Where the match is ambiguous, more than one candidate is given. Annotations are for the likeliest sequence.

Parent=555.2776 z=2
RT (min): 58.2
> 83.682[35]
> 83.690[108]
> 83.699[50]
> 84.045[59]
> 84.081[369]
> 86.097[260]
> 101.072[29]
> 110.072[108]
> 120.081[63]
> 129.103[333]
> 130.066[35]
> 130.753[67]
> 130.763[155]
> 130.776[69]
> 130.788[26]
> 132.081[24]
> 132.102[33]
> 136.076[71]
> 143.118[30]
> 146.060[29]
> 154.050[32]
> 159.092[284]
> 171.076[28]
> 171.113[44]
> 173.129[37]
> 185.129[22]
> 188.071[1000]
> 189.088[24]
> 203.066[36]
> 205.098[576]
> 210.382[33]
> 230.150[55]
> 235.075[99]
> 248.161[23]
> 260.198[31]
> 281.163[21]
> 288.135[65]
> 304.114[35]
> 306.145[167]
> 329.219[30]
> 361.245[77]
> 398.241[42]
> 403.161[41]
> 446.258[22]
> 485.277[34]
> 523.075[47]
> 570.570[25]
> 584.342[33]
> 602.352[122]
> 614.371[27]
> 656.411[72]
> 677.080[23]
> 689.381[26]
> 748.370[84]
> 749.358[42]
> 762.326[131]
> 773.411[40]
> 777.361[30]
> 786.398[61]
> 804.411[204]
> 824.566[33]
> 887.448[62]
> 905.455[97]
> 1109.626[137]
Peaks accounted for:
y1 +W	205.098
y2 +T	306.145
b3 +KSL	329.219
b6 +SSV	602.352
b7 +S	689.381
b8 +D	804.411
b9 +T	905.455
y2-H2O	288.135
y3-H2O	403.161
b4-H2O	398.241
b5-H2O	485.277
b6-H2O	584.342
b8-H2O	786.398
b9-H2O	887.448
internal SDT	304.114
K-NH3 immonium	84.081
L/I immonium	86.097
W immonium	159.092
Best candidate: KSLSSVSDTW
Confidence: 99%
Next best: none in contention
Modified residues: none
Elemental formula: C48H76N12O18
Precursor error: +0.5 ppm
Share of listed intensity explained: 41%
Bonds covered: 5 of 9
Protein match: Microtubule-actin cross-linking factor 1, isoforms 1/2/3/4/5 (MACF1, Q9UPN3)
Position in protein: 3458-3467
Order not fixed by the main ion series: K1-L3, S4-V6

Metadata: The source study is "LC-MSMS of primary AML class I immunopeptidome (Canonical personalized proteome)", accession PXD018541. The sample was sourced from Homo sapiens. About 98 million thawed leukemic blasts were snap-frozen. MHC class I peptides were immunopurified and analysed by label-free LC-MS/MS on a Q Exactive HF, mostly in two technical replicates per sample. Conditions of this sample: material: leukemic blasts; clinical group: acute myeloid leukemia; extract: MHC class I peptides. There was no protease digestion in this experiment. The instrument in this experiment was Q Exactive HF.